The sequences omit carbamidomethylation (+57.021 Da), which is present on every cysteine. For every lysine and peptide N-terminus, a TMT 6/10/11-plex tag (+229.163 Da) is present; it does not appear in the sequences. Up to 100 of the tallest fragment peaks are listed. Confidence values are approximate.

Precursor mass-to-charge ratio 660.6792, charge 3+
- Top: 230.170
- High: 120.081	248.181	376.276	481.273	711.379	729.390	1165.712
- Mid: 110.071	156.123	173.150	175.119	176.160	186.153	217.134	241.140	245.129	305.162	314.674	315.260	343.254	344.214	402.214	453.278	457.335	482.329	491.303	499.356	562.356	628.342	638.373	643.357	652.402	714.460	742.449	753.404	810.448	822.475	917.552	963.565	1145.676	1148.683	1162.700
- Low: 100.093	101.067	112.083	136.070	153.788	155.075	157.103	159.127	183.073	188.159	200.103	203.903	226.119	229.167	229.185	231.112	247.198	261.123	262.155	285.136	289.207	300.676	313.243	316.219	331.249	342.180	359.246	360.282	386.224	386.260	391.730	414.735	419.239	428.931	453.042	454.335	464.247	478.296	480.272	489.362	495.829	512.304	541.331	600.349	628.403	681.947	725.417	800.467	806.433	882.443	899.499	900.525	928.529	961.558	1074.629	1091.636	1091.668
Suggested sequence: NHFTVAQAEDFDK
Estimated confidence: very strong
Modifications: only the fixed ones; Molecular formula: C83[13C]8H136N20[15N]2O27; Calculated mass: 1979.0154 Da; Precursor error: +0.2 ppm; Share of listed intensity explained: 48%; Protein: Sulfotransferase 2A1 (SULT2A1, Q06520); Protein positions: 256-268; Protein's organism: Homo sapiens; Precursor neutral mass: 1979.016 Da
Fragment ions:
cleaved tag	230.170
b2	481.273
y1	376.276
imm. F	120.081
b4-H2O	711.379
b4	729.390
a2	453.278
imm. H	110.071
b1	344.214
b3	628.342
b5-H2O	810.448
y2	491.303
b2 2+	241.140
y3	638.373
y4	753.404
b3 2+	314.674
y5	882.443
a1	316.219
a3	600.349
b2-NH3	464.247
b6	899.499
b5 2+	414.735
y1-NH3	359.246

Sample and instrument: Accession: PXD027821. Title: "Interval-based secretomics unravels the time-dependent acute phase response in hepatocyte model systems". Taxonomy: Homo sapiens. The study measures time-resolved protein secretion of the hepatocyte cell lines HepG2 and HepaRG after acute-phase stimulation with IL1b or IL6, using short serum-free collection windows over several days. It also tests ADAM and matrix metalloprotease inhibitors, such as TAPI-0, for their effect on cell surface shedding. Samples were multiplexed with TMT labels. Sample details: material: secretome (cell culture supernatant). Protease for the digest: trypsin. Data acquired on Q Exactive.